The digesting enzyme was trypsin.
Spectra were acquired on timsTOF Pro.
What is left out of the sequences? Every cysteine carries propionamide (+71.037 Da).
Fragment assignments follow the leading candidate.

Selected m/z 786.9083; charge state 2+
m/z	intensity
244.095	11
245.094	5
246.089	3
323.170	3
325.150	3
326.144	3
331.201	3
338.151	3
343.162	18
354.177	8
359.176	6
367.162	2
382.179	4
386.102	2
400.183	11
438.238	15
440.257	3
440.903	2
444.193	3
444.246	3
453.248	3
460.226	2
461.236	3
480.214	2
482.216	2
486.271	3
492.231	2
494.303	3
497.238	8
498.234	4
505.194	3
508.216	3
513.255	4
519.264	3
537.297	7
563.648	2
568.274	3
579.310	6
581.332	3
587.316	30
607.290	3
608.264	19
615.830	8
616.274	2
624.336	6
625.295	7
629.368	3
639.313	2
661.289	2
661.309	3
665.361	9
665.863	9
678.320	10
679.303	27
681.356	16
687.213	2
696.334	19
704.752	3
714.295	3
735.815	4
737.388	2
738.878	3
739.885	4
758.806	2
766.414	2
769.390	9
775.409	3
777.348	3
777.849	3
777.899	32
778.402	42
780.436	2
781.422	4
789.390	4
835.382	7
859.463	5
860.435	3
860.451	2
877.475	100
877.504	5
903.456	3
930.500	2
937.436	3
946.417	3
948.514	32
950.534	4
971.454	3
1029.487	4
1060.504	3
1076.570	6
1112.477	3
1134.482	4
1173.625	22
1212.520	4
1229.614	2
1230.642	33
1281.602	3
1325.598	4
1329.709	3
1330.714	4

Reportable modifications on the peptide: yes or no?
None.

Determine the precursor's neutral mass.
1571.802 Da; that is (m/z − 1.00728) times 2.

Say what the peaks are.
244.095 b2, 325.150 b3-H2O, 343.162 b3, 354.177 int. GPQA, 382.179 b4-H2O, 400.183 b4, 438.238 y3, 480.214 b5-NH3, 497.238 b5, 537.297 y4, 587.316 y11++, 607.290 b6-H2O, 608.264 b6-NH3, 615.830 y12++, 624.336 y5, 625.295 b6, 665.361 y13++, 665.863 y13++ 13C, 678.320 b7-H2O, 679.303 b7-NH3, 681.356 y6, 696.334 b7, 777.899 precursor-H2O++, 778.402 precursor-NH3++, 780.436 y7, 859.463 y8-H2O, 860.451 y8-NH3, 877.475 y8, 930.500 y9-H2O, 948.514 y9, 1076.570 y10, 1173.625 y11, 1230.642 y12, 1281.602 b13-NH3, 1329.709 y13, 1330.714 y13 13C

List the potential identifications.
QDVGPQAPVGSVYQK
How sure: 0.99

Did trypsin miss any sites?
No.